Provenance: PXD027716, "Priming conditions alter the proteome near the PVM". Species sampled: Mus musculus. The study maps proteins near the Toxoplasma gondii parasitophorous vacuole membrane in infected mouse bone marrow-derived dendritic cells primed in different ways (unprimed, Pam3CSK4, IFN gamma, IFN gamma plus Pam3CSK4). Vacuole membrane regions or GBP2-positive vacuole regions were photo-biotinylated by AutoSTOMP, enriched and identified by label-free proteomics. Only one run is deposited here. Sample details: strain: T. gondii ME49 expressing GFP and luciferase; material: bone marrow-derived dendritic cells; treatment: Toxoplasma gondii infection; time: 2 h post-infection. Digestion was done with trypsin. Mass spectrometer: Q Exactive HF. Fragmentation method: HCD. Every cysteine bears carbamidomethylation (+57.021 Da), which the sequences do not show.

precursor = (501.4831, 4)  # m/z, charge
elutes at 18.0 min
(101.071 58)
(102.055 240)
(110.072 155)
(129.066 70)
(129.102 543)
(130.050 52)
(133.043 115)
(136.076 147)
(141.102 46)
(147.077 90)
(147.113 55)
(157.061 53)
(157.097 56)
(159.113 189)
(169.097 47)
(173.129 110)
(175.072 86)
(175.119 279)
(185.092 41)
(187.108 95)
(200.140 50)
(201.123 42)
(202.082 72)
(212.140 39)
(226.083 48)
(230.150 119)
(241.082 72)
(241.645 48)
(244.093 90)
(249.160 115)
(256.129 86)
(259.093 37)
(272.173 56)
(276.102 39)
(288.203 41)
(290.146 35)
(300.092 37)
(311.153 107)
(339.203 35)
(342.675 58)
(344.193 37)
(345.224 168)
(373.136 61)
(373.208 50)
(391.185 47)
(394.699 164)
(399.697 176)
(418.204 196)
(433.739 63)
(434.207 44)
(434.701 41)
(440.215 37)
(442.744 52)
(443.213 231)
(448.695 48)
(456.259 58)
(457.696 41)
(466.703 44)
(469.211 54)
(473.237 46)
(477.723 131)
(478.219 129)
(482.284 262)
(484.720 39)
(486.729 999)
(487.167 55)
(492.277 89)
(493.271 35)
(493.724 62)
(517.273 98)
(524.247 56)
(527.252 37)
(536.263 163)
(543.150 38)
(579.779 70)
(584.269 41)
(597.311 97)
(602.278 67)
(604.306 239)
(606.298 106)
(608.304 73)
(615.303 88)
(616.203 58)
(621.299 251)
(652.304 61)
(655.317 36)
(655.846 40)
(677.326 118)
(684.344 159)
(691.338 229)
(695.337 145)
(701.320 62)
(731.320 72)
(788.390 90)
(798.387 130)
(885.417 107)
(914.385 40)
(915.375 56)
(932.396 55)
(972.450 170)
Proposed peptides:
  TKNEEENSVSSNSDHGLR, 0.98
Molecular formula: C78H127N27O35; Monoisotopic mass: 2001.8988 Da; Error: +2.2 ppm; Share of listed intensity explained: 54%; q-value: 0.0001; Protein's organism: Mus musculus; Neutral mass: 2001.903 Da; Residues the ladder does not order: T1-K2
Fragment assignments: 175.119 = y1 +R, 288.203 = y2 +L, 345.224 = y3 +G, 482.284 = y4 +H, 241.645 = y4 2+, 597.311 = y5 +D, 684.344 = y6 +S, 342.675 = y6 2+, 798.387 = y7 +N, 399.697 = y7 2+, 885.417 = y8 +S, 443.213 = y8 2+, 972.450 = y9 +S, 486.729 = y9 2+, 536.263 = y10 2+ +V, 579.779 = y11 2+ +S, 701.320 = y13 2+ +EN, 230.150 = b2 +TK, 344.193 = b3 +N, 473.237 = b4 +E, 602.278 = b5 +E, 731.320 = b6 +E, 932.396 = b8 +NS, 466.703 = b8 2+, 391.185 = y7-NH3 2+, 434.207 = y8-H2O 2+, 434.701 = y8-NH3 2+, 477.723 = y9-H2O 2+, 478.219 = y9-NH3 2+, 527.252 = y10-H2O 2+, 212.140 = b2-H2O, 584.269 = b5-H2O, 914.385 = b8-H2O, 915.375 = b8-NH3, 457.696 = b8-H2O 2+, 147.077 = int(SS-CO), 157.061 = int(SS-H2O), 159.113 = int(SV-CO), 169.097 = int(SV-H2O), 175.072 = int(SS), 187.108 = int(SV), 202.082 = int(NS), 226.083 = int(NE-H2O), 244.093 = int(NE), 373.136 = int(NEE), 102.055 = imm(E), 110.072 = imm(H)
Probable second peptide in the scan: EEAKPASPSSVQDR, 3+, precursor 500.91. Ions: 259.093 = b2, 290.146 = y2, 418.204 = y3, 517.273 = y4, 604.306 = y5, 691.338 = y6, 788.390 = y7